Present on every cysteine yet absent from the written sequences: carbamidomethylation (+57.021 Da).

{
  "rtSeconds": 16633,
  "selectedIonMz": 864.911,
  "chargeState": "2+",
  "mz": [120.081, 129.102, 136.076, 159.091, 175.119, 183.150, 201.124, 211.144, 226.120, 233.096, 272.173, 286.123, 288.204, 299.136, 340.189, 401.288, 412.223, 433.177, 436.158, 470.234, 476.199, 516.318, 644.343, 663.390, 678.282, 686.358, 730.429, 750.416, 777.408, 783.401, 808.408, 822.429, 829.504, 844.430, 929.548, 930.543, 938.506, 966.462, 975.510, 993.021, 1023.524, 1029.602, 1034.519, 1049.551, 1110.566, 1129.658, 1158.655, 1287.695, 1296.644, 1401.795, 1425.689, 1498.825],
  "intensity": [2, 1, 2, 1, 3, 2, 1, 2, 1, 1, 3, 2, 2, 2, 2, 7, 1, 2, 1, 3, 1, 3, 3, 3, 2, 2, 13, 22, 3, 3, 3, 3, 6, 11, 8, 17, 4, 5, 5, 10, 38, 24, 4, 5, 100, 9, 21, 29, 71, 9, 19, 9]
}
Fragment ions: {"imm. F": 120.081, "imm. W": 159.091, "y1+": 175.119, "LS internal": 201.124, "TM internal": 233.096, "b3-H2O+": 286.123, "y2+": 288.204, "y3+": 401.288, "b4+": 433.177, "y4+": 516.318, "y5+": 663.390, "y6+": 750.416, "y8+": 1023.524, "y9+": 1110.566, "y10+": 1296.644, "y11+": 1425.689}
Leading candidate: ATMEWSCLSFDILR
Probability correct: 99%
Other possibilities: nothing close
PTMs: only the fixed ones | Chemical formula: C76H117N19O23S2 | Theoretical neutral mass: 1727.8011 Da | Cleavages seen: 10 of 13 | From protein: WD domain, G-beta repeat-containing protein (BN1205_095880, B6K8P5) | Observed mass: 1727.807 Da

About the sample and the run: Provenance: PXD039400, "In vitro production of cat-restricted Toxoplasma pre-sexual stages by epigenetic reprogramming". The study covers Homo sapiens and Toxoplasma gondii RH. Sample details: strain: RH AP2XII-1 mAID / AP2XI-2 mAID; material: infected human foreskin fibroblast cells; genotype: AP2XII-1 and AP2XI-2 conditional double knockdown (auxin-inducible degron); treatment: indole-3-acetic acid (AP2 depletion); time: 48 h; medium: DMEM with 10% fetal bovine serum. The sample was digested using trypsin. Spectra were acquired on Q Exactive HF.